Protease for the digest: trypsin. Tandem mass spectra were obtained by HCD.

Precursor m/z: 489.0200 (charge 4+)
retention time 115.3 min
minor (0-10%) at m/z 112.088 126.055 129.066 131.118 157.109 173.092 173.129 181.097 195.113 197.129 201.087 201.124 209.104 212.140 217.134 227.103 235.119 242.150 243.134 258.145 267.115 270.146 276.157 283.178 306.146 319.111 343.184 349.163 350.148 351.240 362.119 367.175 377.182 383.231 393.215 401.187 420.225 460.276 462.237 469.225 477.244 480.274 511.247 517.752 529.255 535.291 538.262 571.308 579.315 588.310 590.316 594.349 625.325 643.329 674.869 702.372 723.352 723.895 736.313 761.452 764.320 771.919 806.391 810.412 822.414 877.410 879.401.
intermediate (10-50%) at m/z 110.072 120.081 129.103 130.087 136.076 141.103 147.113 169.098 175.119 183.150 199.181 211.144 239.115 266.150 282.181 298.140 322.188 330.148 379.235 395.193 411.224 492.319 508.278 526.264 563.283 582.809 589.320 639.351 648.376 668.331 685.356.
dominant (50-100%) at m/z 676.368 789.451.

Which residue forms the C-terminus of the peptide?
Arginine (R)

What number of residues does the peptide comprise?
17 residues in total.

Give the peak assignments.
175.119 [y1], 588.310 [y4], 685.356 [y5], 343.184 [y5^2], 822.414 [y6], 462.237 [y7^2], 526.264 [y8^2], 582.809 [y9^2], 639.351 [y10^2], 674.869 [y11^2], 771.919 [y13^2], 211.144 [b2], 282.181 [b3], 411.224 [b4], 508.278 [b5], 676.368 [b7], 789.451 [b8], 157.109 [y1-H2O], 668.331 [y5-NH3], 517.752 [y8-NH3^2], 393.215 [b4-H2O], 183.150 [a2], 383.231 [a4], 648.376 [a7], 761.452 [a8], 141.103 [int(PA-CO)], 169.098 [int(PA)], 173.092 [int(AE-CO)], 195.113 [int(PP)], 201.087 [int(AE)], 227.103 [int(EP)], 235.119 [int(HP)], 239.115 [int(TH)], 242.150 [int(LQ)], 266.150 [int(PPA)], 298.140 [int(PAE)], 349.163 [int(QTH-H2O)], 367.175 [int(QTH)], 379.235 [int(PPAL)], 395.193 [int(PAEP)], 492.319 [int(PPALL)], 511.247 [int(PPC[+57.0215]R)], 563.283 [int(PAEPPA)], 110.072 [immonium H], 112.088 [immonium R-NH3]

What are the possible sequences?
LPAEPPALLQTHPPC[+57.0215]RR
Est. probability: 0.99

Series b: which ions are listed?
b2, b3, b4, b5, b7 and b8.

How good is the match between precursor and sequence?
The expected m/z is 489.0176, making the error +4.8 ppm.

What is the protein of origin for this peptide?
A-kinase anchor protein 1, mitochondrial (AKAP1, Q92667), residues 88 to 104.

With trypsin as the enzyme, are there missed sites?
1 missed: after R16.